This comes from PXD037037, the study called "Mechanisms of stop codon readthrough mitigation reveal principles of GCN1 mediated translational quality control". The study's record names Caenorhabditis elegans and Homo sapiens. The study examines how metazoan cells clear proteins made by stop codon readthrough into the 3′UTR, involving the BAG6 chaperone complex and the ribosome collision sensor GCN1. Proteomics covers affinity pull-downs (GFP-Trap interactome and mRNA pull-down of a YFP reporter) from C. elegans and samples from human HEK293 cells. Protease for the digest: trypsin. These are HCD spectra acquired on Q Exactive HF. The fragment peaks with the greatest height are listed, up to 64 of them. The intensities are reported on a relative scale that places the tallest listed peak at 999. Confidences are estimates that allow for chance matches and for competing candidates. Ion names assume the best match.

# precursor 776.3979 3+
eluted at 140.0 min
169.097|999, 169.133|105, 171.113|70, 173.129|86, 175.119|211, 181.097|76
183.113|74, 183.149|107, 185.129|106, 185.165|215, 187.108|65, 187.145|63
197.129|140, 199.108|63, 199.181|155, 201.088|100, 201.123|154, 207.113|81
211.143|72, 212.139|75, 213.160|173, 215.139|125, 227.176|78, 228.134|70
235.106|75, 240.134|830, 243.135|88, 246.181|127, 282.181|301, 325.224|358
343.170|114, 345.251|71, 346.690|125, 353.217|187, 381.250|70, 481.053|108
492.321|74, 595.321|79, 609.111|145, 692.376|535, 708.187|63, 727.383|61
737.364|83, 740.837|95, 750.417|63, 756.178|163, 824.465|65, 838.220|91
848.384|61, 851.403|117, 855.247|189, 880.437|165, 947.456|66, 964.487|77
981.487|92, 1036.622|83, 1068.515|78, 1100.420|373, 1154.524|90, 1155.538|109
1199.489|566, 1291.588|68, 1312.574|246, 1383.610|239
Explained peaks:
175.119 y1
343.170 b3
1154.524 y9
1036.622 b10
1068.515 b19-NH3++
1291.588 y10
824.465 b8
750.417 y6
Peptide candidates:
1) RADPTALVVLHQ(deam)C(cam)DLGEYLR [speculative]
Measured neutral mass: 2326.172 Da